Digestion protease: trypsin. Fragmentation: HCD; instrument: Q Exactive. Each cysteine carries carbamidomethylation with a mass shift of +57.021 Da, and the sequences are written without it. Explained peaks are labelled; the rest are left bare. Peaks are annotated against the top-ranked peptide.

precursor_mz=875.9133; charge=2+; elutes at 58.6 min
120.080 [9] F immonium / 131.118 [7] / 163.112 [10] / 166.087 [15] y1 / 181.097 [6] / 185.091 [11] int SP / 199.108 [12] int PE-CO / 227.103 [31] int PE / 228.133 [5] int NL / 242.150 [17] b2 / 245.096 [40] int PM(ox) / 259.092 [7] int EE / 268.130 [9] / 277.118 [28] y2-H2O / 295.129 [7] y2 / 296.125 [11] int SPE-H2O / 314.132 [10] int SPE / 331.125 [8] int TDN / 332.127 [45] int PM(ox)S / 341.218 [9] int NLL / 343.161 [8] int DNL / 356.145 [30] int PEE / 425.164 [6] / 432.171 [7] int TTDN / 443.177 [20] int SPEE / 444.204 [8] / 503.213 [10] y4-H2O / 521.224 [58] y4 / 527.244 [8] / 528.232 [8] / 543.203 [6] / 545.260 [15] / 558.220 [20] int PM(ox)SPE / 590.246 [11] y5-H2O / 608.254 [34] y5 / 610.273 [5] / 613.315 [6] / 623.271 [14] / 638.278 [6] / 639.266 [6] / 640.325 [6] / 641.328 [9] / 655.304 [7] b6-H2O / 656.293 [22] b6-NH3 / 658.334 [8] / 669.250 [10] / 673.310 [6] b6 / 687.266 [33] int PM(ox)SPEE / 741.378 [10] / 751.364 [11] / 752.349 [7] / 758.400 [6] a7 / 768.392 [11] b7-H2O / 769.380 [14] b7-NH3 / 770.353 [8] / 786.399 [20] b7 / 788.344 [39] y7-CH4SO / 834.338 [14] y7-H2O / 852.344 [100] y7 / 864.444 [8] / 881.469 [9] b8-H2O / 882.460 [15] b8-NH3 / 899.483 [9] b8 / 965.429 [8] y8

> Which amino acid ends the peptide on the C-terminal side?
That is phenylalanine (F).

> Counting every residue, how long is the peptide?
Peptide length = 15 residues.

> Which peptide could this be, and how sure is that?
LQTTDNLLPM(ox)SPEEF (high)

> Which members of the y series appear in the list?
y1, y2, y4, y5, y7 and y8.

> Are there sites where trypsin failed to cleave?
No site was missed.

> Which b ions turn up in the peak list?
b2, b6, b7 and b8.